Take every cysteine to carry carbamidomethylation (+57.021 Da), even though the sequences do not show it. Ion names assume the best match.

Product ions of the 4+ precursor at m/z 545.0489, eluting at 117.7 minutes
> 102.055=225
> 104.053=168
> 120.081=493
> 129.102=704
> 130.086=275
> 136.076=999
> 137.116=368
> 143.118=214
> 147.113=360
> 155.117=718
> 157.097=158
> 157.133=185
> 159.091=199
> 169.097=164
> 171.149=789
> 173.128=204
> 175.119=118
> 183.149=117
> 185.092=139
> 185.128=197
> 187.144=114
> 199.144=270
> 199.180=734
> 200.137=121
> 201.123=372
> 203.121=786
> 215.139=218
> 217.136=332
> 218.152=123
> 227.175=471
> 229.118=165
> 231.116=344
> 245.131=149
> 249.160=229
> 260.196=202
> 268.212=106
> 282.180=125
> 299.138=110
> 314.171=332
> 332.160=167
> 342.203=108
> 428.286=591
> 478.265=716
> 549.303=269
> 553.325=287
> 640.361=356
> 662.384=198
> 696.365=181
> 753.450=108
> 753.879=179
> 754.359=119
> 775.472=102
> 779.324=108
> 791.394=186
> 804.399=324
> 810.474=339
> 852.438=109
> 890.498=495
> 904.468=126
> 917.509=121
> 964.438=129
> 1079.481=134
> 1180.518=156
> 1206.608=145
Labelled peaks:
203.121 a2
129.102 y1-H2O
428.286 y4
120.081 imm. F
147.113 y1
231.116 b2
804.399 y15++
130.086 y1-NH3
260.196 y2
696.365 y13++
753.879 y14++
104.053 imm. M
1206.608 y11
282.180 int. PAI
917.509 y8
852.438 y16-NH3++
Proposed peptides:
  VMILITDGKSSDAFRDPAIK (probable, 90%)
Error: +4.7 ppm; Explained intensity: 29%; Species: Homo sapiens; Neutral mass: 2176.166 Da; Order not shown by the fragments: V1-M2, G8-K9, S10-D12, A13-D16, P17-A18

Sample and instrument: The origin of the sample is Homo sapiens. Recorded for this sample: material: breast tumour tissue (FFPE) spiked with super-SILAC mix. The proteins were cleaved with trypsin. Precursors were fragmented using HCD.